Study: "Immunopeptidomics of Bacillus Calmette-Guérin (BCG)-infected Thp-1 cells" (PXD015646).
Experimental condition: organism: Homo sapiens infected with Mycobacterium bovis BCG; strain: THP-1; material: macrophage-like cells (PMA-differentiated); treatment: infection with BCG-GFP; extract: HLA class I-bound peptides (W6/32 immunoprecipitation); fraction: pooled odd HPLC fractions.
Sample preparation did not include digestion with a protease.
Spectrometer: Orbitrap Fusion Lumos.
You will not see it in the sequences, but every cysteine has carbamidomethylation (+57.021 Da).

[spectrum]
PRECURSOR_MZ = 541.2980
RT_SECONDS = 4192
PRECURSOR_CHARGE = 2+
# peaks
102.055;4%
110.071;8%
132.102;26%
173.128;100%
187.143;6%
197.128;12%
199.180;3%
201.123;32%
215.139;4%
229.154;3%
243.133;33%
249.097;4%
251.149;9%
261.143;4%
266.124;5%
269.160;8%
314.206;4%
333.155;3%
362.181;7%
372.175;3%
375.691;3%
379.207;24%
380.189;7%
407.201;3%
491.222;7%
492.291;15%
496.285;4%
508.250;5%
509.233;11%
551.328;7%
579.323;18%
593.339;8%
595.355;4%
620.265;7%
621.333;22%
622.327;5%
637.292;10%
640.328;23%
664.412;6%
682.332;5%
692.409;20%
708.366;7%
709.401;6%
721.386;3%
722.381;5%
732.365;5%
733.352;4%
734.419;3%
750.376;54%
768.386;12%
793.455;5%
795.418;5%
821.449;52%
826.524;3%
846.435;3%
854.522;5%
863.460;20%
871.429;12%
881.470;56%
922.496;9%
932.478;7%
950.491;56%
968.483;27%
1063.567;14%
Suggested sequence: SLIQHLEEI
How sure: firm
Next best: none
PTMs: none; Chemical formula: C48H80N12O16; Mass error: -0.1 ppm; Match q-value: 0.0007; Precursor neutral mass: 1080.581 Da; Order taken from the database: S1-L2
Peak annotations:
ion	m/z
immonium E	102.055
immonium H	110.071
y(1)	132.102
a(2)	173.128
b(2)	201.123
y(2)-H2O	243.133
HL internal	251.149
y(2)	261.143
QH internal	266.124
b(3)	314.206
HLE-H2O internal	362.181
y(3)-H2O	372.175
y(6)-H2O++	375.691
IQH internal	379.207
HLE internal	380.189
LIQH internal	492.291
QHLE internal	508.250
HLEE internal	509.233
a(5)	551.328
b(5)	579.323
y(5)	640.328
a(6)	664.412
b(6)	692.409
y(6)-H2O	750.376
y(6)	768.386
a(7)	793.455
b(7)	821.449
y(7)-H2O	863.460
y(7)	881.470
a(8)	922.496
b(8)-H2O	932.478
b(8)	950.491